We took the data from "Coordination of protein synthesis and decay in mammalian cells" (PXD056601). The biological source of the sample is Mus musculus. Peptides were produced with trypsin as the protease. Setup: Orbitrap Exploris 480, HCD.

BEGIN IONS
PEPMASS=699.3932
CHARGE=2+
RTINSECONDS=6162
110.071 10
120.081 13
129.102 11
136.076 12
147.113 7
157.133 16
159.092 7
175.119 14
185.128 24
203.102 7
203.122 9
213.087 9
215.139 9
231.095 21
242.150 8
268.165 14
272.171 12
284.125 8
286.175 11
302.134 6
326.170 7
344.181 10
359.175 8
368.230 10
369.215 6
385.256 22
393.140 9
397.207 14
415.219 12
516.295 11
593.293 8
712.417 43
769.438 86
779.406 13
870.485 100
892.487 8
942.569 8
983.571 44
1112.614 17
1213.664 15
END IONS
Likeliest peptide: LATQ[Deamidated]LTGPVMPIR
Match confidence: 99%
Elemental formula: C62H108N16O18S; Calculated mass: 1396.7748 Da; Intensity explained: 74%; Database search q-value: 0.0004; Protein match: Large ribosomal subunit protein eL13 (Rpl13, P47963); Protein positions: 146-158; Species: Mus musculus; Observed mass: 1396.772 Da
Fragment assignments:
  157.133 a(2)
  175.119 y(1)
  185.128 b(2)
  215.139 internal LT
  268.165 b(3)-H2O
  284.125 internal ATQ[Deamidated]-H2O
  286.175 b(3)
  302.134 internal ATQ[Deamidated]
  326.170 internal TQ[Deamidated]L-H2O
  344.181 internal TQ[Deamidated]L
  368.230 y(3)-NH3
  369.215 internal LTGP
  385.256 y(3)
  397.207 b(4)-H2O
  415.219 b(4)
  516.295 y(4)
  712.417 y(6)
  769.438 y(7)
  870.485 y(8)
  983.571 y(9)
  1112.614 y(10)
  1213.664 y(11)